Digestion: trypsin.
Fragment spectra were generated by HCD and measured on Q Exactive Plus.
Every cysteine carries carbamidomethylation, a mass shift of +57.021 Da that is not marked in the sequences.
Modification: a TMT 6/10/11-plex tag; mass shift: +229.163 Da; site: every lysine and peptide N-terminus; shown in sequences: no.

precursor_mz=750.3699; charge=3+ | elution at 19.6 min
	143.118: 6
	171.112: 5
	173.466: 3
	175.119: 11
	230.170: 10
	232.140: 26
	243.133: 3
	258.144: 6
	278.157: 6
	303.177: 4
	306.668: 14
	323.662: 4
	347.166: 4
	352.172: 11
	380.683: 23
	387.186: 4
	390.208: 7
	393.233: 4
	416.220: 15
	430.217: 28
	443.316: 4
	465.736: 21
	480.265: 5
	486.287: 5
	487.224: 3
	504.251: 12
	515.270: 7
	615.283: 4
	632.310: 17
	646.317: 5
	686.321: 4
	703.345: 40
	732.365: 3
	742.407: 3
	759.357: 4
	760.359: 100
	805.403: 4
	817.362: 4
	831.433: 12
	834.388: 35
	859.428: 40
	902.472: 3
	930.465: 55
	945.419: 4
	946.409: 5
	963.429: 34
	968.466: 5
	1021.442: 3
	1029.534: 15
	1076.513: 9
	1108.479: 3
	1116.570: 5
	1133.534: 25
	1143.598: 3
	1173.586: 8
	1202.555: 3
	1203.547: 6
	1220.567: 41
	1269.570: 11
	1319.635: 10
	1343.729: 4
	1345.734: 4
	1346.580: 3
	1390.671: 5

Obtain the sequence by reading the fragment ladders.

A precursor at m/z 750.3699 with charge 3+ means a neutral mass of 2248.088 Da.

y series, read from the C-terminus, beginning at water plus a proton (19.018):
y1 175.119: +156.101 = R
y2 303.177: +128.058 = Q
y3 390.208: +87.031 = S
y4 504.251: +114.043 = N
y5 632.310: +128.059 = Q
y7 834.388: +202.078 = a gap, perhaps A + M, or D + S, or T + T
y8 963.429: +129.041 = E
y9 1076.513: +113.084 = L/I
y10 1133.534: +57.021 = G
y11 1220.567: +87.033 = S
y12 1319.635: +99.068 = V
y13 1390.671: +71.036 = A
What remains between the final y ion and the whole peptide (MH+)? 858.42 = a stretch of undetermined residues

Stepping through the b ions from the N-terminus, beginning from a proton (1.007):
b? 486.287: +485.280 = maybe Q + Q, after taking off the terminal +229.16
b? 646.317: +160.030 = C(+57.02)
b? 703.345: +57.028 = G
b? 760.359: +57.014 = G
b? 859.428: +99.069 = V
b? 930.465: +71.037 = A
b? 1029.534: +99.069 = V
b? 1116.570: +87.036 = S
b? 1173.586: +57.016 = G

From these steps alone: [485.280 Da]CGGVAVSGLE[202.078 Da]QNSQR. Any L could be I.

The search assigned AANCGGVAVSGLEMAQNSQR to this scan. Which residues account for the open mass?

[+229.1629]-AAN accounts for the 485.280 gap (calc. 485.280).
MA accounts for the 202.078 gap (calc. 202.078).
Whole peptide: calculated 2248.089 Da, measured 2248.088.

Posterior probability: 99%
Fragment annotation: 143.118: int VA-CO | 171.112: int VA | 175.119: y1 | 230.170: whole tag | 243.133: int LE | 258.144: int AVS | 303.177: y2 | 387.186: int SGLE | 390.208: y3 | 486.287: b3 | 487.224: y4-NH3 | 504.251: y4 | 615.283: y5-NH3 | 632.310: y5 | 646.317: b4 | 703.345: b5 | 732.365: a6 | 760.359: b6 | 817.362: y7-NH3 | 831.433: a7 | 834.388: y7 | 859.428: b7 | 902.472: a8 | 930.465: b8 | 945.419: y8-H2O | 946.409: y8-NH3 | 963.429: y8 | 1029.534: b9 | 1076.513: y9 | 1116.570: b10 | 1133.534: y10 | 1173.586: b11 | 1202.555: y11-H2O | 1203.547: y11-NH3 | 1220.567: y11 | 1319.635: y12 | 1390.671: y13